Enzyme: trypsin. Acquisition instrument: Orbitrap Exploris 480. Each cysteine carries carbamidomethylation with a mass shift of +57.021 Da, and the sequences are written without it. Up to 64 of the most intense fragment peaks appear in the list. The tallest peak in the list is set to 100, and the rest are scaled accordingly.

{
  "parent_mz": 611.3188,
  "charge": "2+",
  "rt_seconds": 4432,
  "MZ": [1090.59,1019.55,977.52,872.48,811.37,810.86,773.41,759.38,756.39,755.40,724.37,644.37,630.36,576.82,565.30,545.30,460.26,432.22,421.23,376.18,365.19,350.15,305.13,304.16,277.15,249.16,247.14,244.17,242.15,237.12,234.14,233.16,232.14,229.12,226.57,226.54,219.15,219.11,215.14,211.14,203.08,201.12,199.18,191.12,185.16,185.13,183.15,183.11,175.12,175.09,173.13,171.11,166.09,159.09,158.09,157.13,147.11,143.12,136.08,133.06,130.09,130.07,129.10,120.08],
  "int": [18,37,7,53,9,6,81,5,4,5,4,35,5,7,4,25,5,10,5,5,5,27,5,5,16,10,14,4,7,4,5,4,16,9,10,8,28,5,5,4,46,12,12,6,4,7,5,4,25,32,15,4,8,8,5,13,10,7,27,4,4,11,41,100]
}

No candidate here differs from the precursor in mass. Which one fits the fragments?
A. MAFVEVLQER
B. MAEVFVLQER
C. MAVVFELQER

Answer: A

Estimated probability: 0.99
Fragment assignments: 120.08 = imm(F), 773.41 = y_6, 872.48 = y_7, 203.08 = b_2, 1019.55 = y_8, 644.37 = y_5, 175.09 = a_2, 219.15 = internal FV-CO, 350.15 = b_3, 545.30 = y_4, 175.12 = y_1, 1090.59 = y_9, 247.14 = internal FV, 201.12 = internal VE-CO, 432.22 = y_3, 229.12 = internal VE, 242.15 = internal LQ, 191.12 = internal AF-CO, 755.40 = y_6-H2O, 304.16 = y_2, 158.09 = y_1-NH3, 219.11 = internal AF, 756.39 = y_6-NH3